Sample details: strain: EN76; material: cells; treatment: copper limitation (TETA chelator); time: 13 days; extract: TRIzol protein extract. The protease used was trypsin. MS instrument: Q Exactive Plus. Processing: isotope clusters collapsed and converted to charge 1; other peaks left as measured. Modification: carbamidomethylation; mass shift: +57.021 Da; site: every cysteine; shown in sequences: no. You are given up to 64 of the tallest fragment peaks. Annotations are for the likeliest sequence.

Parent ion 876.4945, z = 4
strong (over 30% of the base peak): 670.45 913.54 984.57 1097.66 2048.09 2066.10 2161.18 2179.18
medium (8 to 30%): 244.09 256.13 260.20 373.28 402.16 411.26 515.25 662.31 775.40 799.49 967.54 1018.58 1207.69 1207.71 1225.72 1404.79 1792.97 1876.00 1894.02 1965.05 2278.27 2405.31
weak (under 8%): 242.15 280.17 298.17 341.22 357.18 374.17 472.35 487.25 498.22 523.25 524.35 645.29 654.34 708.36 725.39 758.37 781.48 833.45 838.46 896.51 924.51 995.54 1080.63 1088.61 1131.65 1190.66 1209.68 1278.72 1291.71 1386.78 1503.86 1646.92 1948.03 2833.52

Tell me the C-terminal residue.
Lysine, written K.

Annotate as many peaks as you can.
- internal QL, 242.15
- internal NE, 244.09
- y2, 260.20
- internal PTV-H2O, 280.17
- internal PTV, 298.17
- internal LVQ, 341.22
- internal NEI, 357.18
- y3, 373.28
- a4, 374.17
- b4, 402.16
- internal PTVI, 411.26
- y4, 472.35
- a5, 487.25
- b5-NH3, 498.22
- b5, 515.25
- internal PTVII, 524.35
- b6-NH3, 645.29
- b6, 662.31
- y6, 670.45
- b7-NH3, 758.37
- b7, 775.40
- y7-H2O, 781.48
- y7, 799.49
- y8-NH3, 896.51
- y8, 913.54
- y9-NH3, 967.54
- y9, 984.57
- y10-NH3, 1080.63
- b10, 1088.61
- y10, 1097.66
- y11-H2O, 1207.71
- y11, 1225.72
- b16, 1792.97
- b17-H2O, 1876.00
- b17, 1894.02
- b18-NH3, 1948.03
- b18, 1965.05
- b19-H2O, 2048.09
- b19, 2066.10
- b20-H2O, 2161.18
- b20, 2179.18
- b21, 2278.27
- b26, 2833.52

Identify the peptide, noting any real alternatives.
ASNEIFIGKKPLMTYVTATLVQLANEPTVIIK - almost certain

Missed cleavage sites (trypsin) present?
It contains 1, located after K9.

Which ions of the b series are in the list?
b4, b5, b6, b7, b10, b16, b17, b18, b19, b20, b21 and b26.

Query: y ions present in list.
y2, y3, y4, y6, y7, y8, y9, y10 and y11.

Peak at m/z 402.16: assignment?
Ion b4 is the peak at m/z 402.16: the first 4 residues (ASNE), charge 1+.